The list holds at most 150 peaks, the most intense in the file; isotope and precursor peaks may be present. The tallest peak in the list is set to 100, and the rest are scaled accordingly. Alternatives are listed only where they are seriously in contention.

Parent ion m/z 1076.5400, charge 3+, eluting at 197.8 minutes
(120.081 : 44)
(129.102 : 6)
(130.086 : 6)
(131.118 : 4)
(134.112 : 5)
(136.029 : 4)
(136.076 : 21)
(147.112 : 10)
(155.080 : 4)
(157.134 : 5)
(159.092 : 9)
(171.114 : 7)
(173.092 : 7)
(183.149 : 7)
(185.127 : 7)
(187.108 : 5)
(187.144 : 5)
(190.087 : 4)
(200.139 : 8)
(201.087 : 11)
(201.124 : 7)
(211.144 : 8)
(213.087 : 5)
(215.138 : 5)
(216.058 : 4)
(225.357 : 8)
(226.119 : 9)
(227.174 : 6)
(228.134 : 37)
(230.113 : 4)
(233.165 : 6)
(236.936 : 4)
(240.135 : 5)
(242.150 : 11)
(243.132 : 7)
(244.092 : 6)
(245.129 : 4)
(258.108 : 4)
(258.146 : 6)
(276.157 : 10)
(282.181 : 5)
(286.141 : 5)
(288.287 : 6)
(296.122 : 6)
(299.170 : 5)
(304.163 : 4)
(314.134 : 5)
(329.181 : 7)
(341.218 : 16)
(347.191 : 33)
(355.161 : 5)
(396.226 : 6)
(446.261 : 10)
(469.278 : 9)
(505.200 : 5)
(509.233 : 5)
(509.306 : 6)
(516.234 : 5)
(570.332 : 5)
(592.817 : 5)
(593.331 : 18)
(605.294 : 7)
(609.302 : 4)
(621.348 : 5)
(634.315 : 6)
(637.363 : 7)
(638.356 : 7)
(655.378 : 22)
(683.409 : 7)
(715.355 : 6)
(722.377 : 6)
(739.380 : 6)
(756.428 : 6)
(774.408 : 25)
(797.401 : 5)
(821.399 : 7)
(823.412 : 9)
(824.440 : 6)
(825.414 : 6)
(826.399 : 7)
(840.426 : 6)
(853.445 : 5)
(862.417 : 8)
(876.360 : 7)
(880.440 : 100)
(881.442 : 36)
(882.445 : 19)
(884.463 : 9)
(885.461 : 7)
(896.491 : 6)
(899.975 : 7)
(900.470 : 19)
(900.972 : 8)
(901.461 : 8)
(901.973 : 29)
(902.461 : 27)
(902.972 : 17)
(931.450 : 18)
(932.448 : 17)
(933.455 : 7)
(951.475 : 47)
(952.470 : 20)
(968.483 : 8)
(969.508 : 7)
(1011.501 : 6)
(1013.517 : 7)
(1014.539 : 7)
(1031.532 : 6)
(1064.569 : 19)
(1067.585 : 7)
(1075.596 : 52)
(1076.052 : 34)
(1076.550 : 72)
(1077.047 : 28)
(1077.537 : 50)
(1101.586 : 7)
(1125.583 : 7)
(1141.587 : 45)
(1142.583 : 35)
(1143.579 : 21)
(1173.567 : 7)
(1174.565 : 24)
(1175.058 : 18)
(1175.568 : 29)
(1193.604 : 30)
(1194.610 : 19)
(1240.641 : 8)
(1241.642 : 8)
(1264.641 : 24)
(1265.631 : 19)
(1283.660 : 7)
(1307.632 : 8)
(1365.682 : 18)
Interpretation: LNLQSVTEQSSLDDFLATAELAGTEFVAEK as its M+1 isotope
Confidence: very likely, 90%
Modifications: none
Formula: C141H224N34O52
Matched intensity: 42%
Source protein: Large subunit GTPase 1 homolog (LSG1, Q9H089)
Position in protein: 48-77
Measured neutral mass: 3226.598 Da (M+1 peak)
Order taken from the database: L1-N2, S5-V6, E8-Q9, S10-A17
Annotated peaks: 120.081 = imm(F) | 129.102 = y1-H2O | 130.086 = y1-NH3 | 147.112 = y1 | 155.080 = internal AT-H2O | 157.134 = internal LA-CO | 171.114 = internal VA | 173.092 = internal AT | 185.127 = internal LA | 187.108 = internal SV | 200.139 = a2 | 201.087 = internal AE | 201.124 = internal VT | 215.138 = internal EL-CO | 228.134 = b2 | 230.113 = internal AGT | 242.150 = internal LQ | 243.132 = internal EL | 258.108 = internal EQ | 258.146 = y2-H2O | 276.157 = y2 | 329.181 = y3-H2O | 341.218 = b3 | 347.191 = y3 | 446.261 = y4 | 469.278 = b4 | 593.331 = y5 | 637.363 = b6-H2O | 638.356 = b6-NH3 | 655.378 = b6 | 722.377 = y6 | 756.428 = b7 | 823.412 = y7 | 840.426 = y16-NH3 2+ | 862.417 = y8-H2O | 880.440 = y8 | 881.442 = y8 iso1 | 882.445 = y8 iso2 | 951.475 = y9 | 952.470 = y9 iso1 | 1011.501 = y19-H2O 2+ | 1013.517 = b9 | 1064.569 = y10 | 1193.604 = y11 | 1194.610 = y11 iso1 | 1264.641 = y12 | 1283.660 = b12-NH3 | 1365.682 = y13

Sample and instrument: Source organism: Homo sapiens. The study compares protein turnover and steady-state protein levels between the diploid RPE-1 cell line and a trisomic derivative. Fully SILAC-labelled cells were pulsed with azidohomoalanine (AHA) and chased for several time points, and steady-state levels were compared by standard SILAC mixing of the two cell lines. The sample: material: cells. Protease: trypsin. Fragmentation type: HCD.